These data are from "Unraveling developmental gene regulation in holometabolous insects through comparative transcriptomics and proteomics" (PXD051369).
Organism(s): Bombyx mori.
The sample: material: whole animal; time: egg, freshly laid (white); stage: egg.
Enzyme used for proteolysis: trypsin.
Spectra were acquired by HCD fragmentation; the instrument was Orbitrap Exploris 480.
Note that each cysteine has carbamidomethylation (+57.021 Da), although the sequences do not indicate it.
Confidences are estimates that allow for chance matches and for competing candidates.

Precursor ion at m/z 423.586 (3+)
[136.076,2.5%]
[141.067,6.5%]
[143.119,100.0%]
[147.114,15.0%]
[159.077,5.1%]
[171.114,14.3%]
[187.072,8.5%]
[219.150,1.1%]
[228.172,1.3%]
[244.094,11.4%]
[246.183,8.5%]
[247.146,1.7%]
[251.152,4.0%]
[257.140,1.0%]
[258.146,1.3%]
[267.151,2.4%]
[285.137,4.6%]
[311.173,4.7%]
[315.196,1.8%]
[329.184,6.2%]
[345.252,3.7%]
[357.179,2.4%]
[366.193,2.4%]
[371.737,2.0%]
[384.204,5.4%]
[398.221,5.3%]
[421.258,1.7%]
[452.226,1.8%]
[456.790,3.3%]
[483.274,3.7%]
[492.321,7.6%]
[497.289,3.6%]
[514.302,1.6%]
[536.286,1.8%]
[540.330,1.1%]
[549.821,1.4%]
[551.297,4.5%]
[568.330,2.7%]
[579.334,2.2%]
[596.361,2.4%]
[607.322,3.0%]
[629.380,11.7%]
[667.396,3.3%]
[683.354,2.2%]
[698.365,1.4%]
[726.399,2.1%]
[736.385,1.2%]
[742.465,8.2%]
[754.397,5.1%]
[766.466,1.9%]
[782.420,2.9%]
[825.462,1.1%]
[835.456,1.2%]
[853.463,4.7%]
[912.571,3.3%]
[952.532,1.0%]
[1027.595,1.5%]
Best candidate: GIADGLLHFVVK
Chance of being right: 0.99
Lower-ranked matches: n/a
Mods: none; Formula: C60H97N15O15; Calculated monoisotopic mass: 1267.7289 Da; Explained intensity: 79%; Cleavages seen: 9 of 11; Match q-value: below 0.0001; Order not shown by the fragments: G1-I2, G5-L6
Identified fragments:
| m/z | ion |
|---|---|
| 147.11 | y1+ |
| 246.18 | y2+ |
| 345.25 | y3+ |
| 492.32 | y4+ |
| 629.38 | y5+ |
| 315.20 | y5++ |
| 742.47 | y6+ |
| 371.74 | y6++ |
| 912.57 | y8+ |
| 456.79 | y8++ |
| 1027.60 | y9+ |
| 514.30 | y9++ |
| 549.82 | y10++ |
| 171.11 | b2+ |
| 357.18 | b4+ |
| 228.17 | y2-H2O+ |
| 143.12 | a2+ |
| 329.18 | a4+ |
| 159.08 | int(AD-CO) |
| 187.07 | int(AD) |
| 219.15 | int(FV-CO) |
| 244.09 | int(ADG) |
| 247.15 | int(FV) |
| 251.15 | int(LH) |
| 257.14 | int(HF-CO) |
| 285.14 | int(HF) |
| 384.20 | int(HFV) |
| 398.22 | int(LHF) |
| 421.26 | int(GLLH) |
| 483.27 | int(HFVV) |
| 497.29 | int(LHFV) |